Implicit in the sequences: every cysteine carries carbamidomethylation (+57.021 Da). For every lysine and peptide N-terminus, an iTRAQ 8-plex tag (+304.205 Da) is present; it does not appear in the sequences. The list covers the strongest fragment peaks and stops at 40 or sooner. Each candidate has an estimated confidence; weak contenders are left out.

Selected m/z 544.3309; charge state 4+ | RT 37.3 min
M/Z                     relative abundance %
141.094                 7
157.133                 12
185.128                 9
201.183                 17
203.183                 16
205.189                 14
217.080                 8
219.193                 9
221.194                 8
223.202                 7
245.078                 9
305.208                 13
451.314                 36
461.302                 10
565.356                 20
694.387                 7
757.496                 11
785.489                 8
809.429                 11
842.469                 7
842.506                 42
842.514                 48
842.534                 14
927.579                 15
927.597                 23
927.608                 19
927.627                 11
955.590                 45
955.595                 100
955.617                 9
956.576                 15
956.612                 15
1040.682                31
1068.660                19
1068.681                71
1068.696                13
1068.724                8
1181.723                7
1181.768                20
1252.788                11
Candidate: RNPLGLIIALDENK
Probability correct: 0.99
Formula: C83[13C]14H168N26[15N]2O27
Monoisotopic mass: 2173.3044 Da
Mass error: -4.6 ppm
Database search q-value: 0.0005
Organism: Felis catus
Observed mass: 2173.294 Da
Order taken from the database: R1-L4, D11-E12
Fragment ions: {"y1": 451.314, "y2": 565.356, "y4": 809.429, "b4": 785.489, "b5": 842.514, "b6": 955.595, "b7": 1068.681, "b8": 1181.768, "b9": 1252.788, "a4": 757.496, "a6": 927.597, "a7": 1040.682, "int. IA-CO": 157.133, "int. IA": 185.128, "int. DE-CO": 217.080, "int. DE": 245.078}

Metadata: The sample was sourced from Felis catus. Experimental condition: time: 7 days post-infection. Peptides were produced with trypsin as the protease. Mass spectrometer: TripleTOF 5600.